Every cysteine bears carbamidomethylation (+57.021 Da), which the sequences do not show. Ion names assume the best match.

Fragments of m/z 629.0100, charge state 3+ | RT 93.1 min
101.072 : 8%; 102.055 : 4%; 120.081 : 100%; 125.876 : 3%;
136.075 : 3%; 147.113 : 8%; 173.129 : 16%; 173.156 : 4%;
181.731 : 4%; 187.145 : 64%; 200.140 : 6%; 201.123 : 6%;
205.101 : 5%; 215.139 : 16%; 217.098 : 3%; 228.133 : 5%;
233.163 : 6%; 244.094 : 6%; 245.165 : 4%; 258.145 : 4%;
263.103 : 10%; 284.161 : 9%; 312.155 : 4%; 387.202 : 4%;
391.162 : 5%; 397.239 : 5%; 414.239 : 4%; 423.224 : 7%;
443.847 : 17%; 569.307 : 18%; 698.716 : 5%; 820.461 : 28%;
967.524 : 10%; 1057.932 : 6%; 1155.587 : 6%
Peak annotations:
  101.072 imm. Q
  102.055 imm. E
  120.081 imm. F
  147.113 y1
  173.129 LS-CO internal
  187.145 a2
  200.140 LN-CO internal
  201.123 LS internal
  215.139 b2
  228.133 LN internal
  244.094 DQ internal
  258.145 y2-H2O
  263.103 FD internal
  284.161 b3-H2O
  391.162 FDQ internal
  423.224 y3
  820.461 y7
  967.524 y8
Shortlist: {"TLSIFDQIFGLNLFEK": "probable"}
Theoretical neutral mass: 1884.0033 Da; Bond coverage: 5 of 15; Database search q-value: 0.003; Protein match: Cysteine--tRNA ligase (cysS, A0A0B7GS82); Precursor neutral mass: 1884.008 Da; Order not fixed by the main ion series: T1-L2, S3-I8, G10-L13, F14-E15

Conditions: Sample conditions: material: cell pellet. For digestion, trypsin was used. These spectra were measured on Q Exactive.